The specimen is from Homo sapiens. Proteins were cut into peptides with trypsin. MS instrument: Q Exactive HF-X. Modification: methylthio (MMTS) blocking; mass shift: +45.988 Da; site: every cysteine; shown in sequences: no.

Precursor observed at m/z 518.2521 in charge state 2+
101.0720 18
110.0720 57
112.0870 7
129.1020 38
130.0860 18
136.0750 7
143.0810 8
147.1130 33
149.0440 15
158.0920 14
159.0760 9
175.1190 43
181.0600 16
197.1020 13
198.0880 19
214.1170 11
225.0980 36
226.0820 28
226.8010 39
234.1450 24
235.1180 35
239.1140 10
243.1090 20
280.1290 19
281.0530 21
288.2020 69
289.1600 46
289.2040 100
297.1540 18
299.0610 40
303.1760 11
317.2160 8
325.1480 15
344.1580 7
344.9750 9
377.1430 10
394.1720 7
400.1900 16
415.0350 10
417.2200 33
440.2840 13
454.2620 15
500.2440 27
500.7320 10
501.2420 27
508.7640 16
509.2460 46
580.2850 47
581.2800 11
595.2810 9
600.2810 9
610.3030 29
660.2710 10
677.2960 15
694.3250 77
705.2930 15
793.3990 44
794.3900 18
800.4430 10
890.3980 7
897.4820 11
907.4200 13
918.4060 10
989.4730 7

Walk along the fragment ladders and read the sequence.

The precursor at m/z 518.2521 with charge 2+ has a neutral mass of 1034.490 Da.

y series, read from the C-terminus, beginning at water plus a proton (19.018):
y1 175.1190: +156.1012 = R
y? 289.1600: +114.0410 = tentatively N, or G + G
y? 417.2200: +128.0600 = Q
y? 580.2850: +163.0650 = Y
y? 694.3250: +114.0400 = N
y? 793.3990: +99.0740 = V
Between the last y ion and the whole peptide (MH+): 242.10 = possibly N + Q (order not shown)

These singly charged ions give only part of the sequence: [242.10]VNYQ[114.0410]R.

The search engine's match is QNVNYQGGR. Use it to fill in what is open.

- QN: calculated 242.102, observed 242.10
- GG: calculated 114.043, observed 114.0410
Calculated mass 1034.489 Da; observed 1034.490 Da.

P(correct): 0.99
Assigned peaks:
101.0720  a1
112.0870  R-NH3 immonium
136.0750  Y immonium
158.0920  y1-NH3
175.1190  y1
225.0980  b2-H2O
226.0820  b2-NH3
243.1090  b2
289.1600  y3
325.1480  b3-NH3
400.1900  y4-NH3
417.2200  y4
509.2460  prec-H2O++
580.2850  y5
677.2960  y6-NH3
694.3250  y6
793.3990  y7
890.3980  y8-NH3